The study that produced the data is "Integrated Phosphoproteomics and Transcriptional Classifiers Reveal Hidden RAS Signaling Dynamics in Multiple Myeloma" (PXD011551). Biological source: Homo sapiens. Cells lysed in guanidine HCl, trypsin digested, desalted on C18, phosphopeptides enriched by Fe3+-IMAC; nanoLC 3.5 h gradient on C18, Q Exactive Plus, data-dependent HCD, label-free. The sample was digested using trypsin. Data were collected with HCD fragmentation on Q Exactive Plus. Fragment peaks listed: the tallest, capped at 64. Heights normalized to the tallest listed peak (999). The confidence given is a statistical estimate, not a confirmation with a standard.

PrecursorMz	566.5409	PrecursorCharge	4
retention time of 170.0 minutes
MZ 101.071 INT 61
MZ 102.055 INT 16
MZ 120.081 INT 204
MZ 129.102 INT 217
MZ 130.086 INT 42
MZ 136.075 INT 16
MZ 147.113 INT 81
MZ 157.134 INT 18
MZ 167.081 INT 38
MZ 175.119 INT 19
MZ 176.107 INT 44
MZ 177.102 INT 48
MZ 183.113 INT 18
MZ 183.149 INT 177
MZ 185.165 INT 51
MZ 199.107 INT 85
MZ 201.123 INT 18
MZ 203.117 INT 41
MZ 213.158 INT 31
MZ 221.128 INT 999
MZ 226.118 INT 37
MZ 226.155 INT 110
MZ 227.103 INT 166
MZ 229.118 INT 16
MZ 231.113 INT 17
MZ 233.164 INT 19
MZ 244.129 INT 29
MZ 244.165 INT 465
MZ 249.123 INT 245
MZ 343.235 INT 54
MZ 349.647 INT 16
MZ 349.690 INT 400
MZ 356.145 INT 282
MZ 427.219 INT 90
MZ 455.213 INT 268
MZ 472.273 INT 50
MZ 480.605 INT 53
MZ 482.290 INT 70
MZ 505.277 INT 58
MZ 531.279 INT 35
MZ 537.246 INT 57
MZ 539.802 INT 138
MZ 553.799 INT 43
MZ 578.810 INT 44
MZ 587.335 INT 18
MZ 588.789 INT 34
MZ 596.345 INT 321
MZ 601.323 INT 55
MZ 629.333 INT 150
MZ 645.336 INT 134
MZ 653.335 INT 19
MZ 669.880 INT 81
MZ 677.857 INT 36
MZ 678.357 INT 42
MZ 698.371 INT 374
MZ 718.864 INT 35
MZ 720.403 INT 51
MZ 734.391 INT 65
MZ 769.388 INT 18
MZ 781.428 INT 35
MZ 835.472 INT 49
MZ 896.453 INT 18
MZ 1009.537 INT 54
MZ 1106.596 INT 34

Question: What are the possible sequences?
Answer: TFLDKDAQRLS[+79.9663]PIPEEVPK
Probability: 99%

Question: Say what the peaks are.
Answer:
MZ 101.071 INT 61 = immonium Q
MZ 102.055 INT 16 = immonium E
MZ 120.081 INT 204 = immonium F
MZ 129.102 INT 217 = y1-H2O
MZ 130.086 INT 42 = y1-NH3
MZ 136.075 INT 16 = ?
MZ 147.113 INT 81 = y1
MZ 157.134 INT 18 = ?
MZ 167.081 INT 38 = ?
MZ 175.119 INT 19 = ?
MZ 176.107 INT 44 = ?
MZ 177.102 INT 48 = ?
MZ 183.113 INT 18 = ?
MZ 183.149 INT 177 = ?
MZ 185.165 INT 51 = ?
MZ 199.107 INT 85 = internal-PE-CO
MZ 201.123 INT 18 = internal-LD-CO
MZ 203.117 INT 41 = ?
MZ 213.158 INT 31 = ?
MZ 221.128 INT 999 = a2
MZ 226.118 INT 37 = ?
MZ 226.155 INT 110 = y2-H2O
MZ 227.103 INT 166 = internal-PE
MZ 229.118 INT 16 = internal-LD
MZ 231.113 INT 17 = b2-H2O
MZ 233.164 INT 19 = ?
MZ 244.129 INT 29 = internal-DK
MZ 244.165 INT 465 = y2
MZ 249.123 INT 245 = b2
MZ 343.235 INT 54 = y3
MZ 349.647 INT 16 = ?
MZ 349.690 INT 400 = y6²⁺
MZ 356.145 INT 282 = internal-PEE
MZ 427.219 INT 90 = ?
MZ 455.213 INT 268 = internal-PEEV
MZ 472.273 INT 50 = y4
MZ 480.605 INT 53 = ?
MZ 482.290 INT 70 = ?
MZ 505.277 INT 58 = ?
MZ 531.279 INT 35 = ?
MZ 537.246 INT 57 = ?
MZ 539.802 INT 138 = ?
MZ 553.799 INT 43 = ?
MZ 578.810 INT 44 = ?
MZ 587.335 INT 18 = ?
MZ 588.789 INT 34 = ?
MZ 596.345 INT 321 = ?
MZ 601.323 INT 55 = y5
MZ 629.333 INT 150 = b11-H3PO4²⁺
MZ 645.336 INT 134 = ?
MZ 653.335 INT 19 = ?
MZ 669.880 INT 81 = ?
MZ 677.857 INT 36 = b12-H3PO4²⁺
MZ 678.357 INT 42 = b12-H3PO4²⁺+i
MZ 698.371 INT 374 = y6
MZ 718.864 INT 35 = ?
MZ 720.403 INT 51 = ?
MZ 734.391 INT 65 = ?
MZ 769.388 INT 18 = ?
MZ 781.428 INT 35 = ?
MZ 835.472 INT 49 = ?
MZ 896.453 INT 18 = ?
MZ 1009.537 INT 54 = ?
MZ 1106.596 INT 34 = ?

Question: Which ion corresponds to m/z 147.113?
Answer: That's y1 at m/z 147.113, in other words the last residue (K), charge 1+.